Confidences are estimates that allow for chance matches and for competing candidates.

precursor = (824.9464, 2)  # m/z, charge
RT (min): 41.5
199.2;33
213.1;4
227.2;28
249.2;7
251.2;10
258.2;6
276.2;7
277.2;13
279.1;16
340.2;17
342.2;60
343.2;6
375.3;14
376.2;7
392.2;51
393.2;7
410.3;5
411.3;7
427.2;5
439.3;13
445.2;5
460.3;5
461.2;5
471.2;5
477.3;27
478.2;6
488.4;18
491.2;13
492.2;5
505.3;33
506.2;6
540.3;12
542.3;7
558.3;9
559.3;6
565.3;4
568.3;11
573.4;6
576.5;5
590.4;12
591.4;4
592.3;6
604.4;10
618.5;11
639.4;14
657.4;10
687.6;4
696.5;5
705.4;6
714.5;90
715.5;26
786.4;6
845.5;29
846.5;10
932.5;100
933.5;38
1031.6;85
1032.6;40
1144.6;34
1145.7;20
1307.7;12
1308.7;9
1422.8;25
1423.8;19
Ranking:
1. LLDYLVSMPELVEK | firm, 99%
Molecular formula: C76H125N15O23S
Calculated mass: 1647.8793 Da
Error: -0.7 ppm
Intensity explained: 68%
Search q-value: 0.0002
Measured neutral mass: 1647.878 Da
Ion assignments:
276.2: y2
375.3: y3
488.4: y4
714.5: y6
845.5: y7
932.5: y8
1031.6: y9
1144.6: y10
1307.7: y11
1422.8: y12
227.2: b2
342.2: b3
505.3: b4
618.5: b5
258.2: y2-H2O
696.5: y6-H2O
786.4: b7-H2O
199.2: a2
477.3: a4
590.4: a5
506.2: b4+i
715.5: y6+i
846.5: y7+i
933.5: y8+i
1145.7: y10+i
1308.7: y11+i
1423.8: y12+i

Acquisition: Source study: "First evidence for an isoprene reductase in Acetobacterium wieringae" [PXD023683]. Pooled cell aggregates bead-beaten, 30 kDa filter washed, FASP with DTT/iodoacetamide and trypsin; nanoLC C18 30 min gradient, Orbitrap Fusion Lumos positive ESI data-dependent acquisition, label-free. Recorded for this sample: organism: enrichment culture (Acetobacterium wieringae and Comamonas sp.); material: cells; medium: H2/bicarbonate minimal medium; treatment: no isoprene; time: 10 days. Proteins were subjected to digestion with trypsin. The mass spectrometer used was Orbitrap Fusion Lumos, with HCD as the fragmentation method. Fragment tolerance: 0.5 m/z.